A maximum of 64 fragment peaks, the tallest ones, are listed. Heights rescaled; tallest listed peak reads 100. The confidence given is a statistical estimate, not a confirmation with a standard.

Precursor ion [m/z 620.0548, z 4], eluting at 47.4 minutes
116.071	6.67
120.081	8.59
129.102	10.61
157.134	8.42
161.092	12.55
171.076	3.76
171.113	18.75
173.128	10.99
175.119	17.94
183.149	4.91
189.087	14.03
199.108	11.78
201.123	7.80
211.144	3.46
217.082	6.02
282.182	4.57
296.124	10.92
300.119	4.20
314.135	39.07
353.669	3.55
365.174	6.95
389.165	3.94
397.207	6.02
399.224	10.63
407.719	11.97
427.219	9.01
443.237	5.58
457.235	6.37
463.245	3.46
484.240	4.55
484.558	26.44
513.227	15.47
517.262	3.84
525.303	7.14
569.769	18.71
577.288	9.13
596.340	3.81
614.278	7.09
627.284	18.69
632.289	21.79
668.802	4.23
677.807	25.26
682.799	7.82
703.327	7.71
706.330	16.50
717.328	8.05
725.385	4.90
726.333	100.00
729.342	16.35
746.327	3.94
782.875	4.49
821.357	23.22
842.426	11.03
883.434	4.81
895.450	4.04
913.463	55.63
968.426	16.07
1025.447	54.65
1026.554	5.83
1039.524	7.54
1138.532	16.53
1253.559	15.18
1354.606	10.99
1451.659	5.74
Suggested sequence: TSEAKDPIAIPTDLGFDENC(cam)KR, confident, 99%
PTMs: carbamidomethylation on C20; Monoisotopic mass: 2476.1904 Da; Cleavages seen: 18 of 21
Explained peaks: Imm-F (120.081), a2 (161.092), b2-H2O (171.076), int LG (171.113), y1 (175.119), int PI-CO (183.149), b2 (189.087), int PT (199.108), int PI (211.144), int SE (217.082), int PIA (282.182), int PTD-H2O (296.124), b3-H2O (300.119), int PTD (314.135), y5²⁺ (353.669), b7²⁺ (365.174), b4 (389.165), int DPIA (397.207), int IPTD (427.219), b9²⁺ (457.235), y3 (463.245), int PTDLG (484.240), y12³⁺ (484.558), y8²⁺ (513.227), b5 (517.262), y9²⁺ (569.769), y4 (577.288), b6-H2O (614.278), y10²⁺ (627.284), b6 (632.289), y11-H2O²⁺ (668.802), y11²⁺ (677.807), y5 (706.330), y12-H2O²⁺ (717.328), y12²⁺ (726.333), b7 (729.342), y13²⁺ (782.875), y6 (821.357), b8 (842.426), b9-H2O (895.450), b9 (913.463), y7 (968.426), y8 (1025.447), b10 (1026.554), y9 (1138.532), y10 (1253.559), y11 (1354.606), y12 (1451.659)

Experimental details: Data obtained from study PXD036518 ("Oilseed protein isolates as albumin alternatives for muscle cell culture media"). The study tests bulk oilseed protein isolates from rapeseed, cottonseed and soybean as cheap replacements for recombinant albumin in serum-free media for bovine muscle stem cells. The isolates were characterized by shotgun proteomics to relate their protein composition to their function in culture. Sample conditions: organism: Brassica napus; material: rapeseed protein isolate; extract: alkaline extraction, acid precipitation, soluble at pH 7.2, ultrafiltration 3 kDa. The proteins had been digested by trypsin. How were the spectra acquired? On Orbitrap Exploris 480, using HCD.